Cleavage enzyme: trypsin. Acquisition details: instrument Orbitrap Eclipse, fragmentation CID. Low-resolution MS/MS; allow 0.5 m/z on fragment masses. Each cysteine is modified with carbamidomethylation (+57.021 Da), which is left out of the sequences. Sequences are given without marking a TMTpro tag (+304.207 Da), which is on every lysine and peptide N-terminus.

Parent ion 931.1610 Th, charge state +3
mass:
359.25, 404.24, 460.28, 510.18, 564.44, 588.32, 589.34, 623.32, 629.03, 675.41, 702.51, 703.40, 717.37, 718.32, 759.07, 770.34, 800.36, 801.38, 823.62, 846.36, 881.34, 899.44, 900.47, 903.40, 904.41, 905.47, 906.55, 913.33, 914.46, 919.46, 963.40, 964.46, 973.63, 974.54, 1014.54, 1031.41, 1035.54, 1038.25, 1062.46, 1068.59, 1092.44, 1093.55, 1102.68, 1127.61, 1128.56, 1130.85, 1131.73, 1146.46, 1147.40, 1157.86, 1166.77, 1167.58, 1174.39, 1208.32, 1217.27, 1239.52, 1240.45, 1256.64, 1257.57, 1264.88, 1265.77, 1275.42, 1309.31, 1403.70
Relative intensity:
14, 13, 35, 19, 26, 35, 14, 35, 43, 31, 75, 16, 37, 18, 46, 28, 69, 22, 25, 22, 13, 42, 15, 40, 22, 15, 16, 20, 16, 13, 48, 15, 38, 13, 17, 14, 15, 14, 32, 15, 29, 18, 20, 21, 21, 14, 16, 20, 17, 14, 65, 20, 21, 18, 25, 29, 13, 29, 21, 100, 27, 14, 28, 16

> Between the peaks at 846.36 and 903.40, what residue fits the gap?
Delta = 57.04; match: glycine (G) (residue mass 57.02).

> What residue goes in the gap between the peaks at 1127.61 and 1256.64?
Delta = 129.03; match: glutamate (E) (residue mass 129.04).

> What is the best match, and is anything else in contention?
VLSAPELLEFLEDQGEEGATLAR, probability 99%

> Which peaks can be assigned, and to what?
359.25 (y3), 460.28 (y4), 588.32 (y6), 717.37 (y7), 846.36 (y8), 903.40 (y9), 1031.41 (y10), 1146.46 (y11), 1275.42 (y12), 404.24 (b1), 675.41 (b4), 1014.54 (b7), 1127.61 (b8), 1256.64 (b9), 1403.70 (b10), 702.51 (b10++), 759.07 (b11++), 823.62 (b12++), 973.63 (b15++), 1038.25 (b16++), 1102.68 (b17++), 1166.77 (b19++), 1217.27 (b20++), 1309.31 (b22++), 1208.32 (b20-H2O++), 1264.88 (b21-H2O++), 589.34 (y6 M+1), 718.32 (y7 M+1), 904.41 (y9 M+1), 1147.40 (y11 M+1), 1257.57 (b9 M+1)

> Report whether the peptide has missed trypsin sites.
No, none.

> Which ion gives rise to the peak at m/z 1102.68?
The ion observed at m/z 1102.68 is b17++. It represents the first 17 residues (VLSAPELLEFLEDQGEE), charge 2+.

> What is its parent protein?
1-phosphatidylinositol 4,5-bisphosphate phosphodiesterase delta-3 (PLCD3, Q8N3E9), residues 269 to 291.

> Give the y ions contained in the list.
y3, y4, y6, y7, y8, y9, y10, y11 and y12.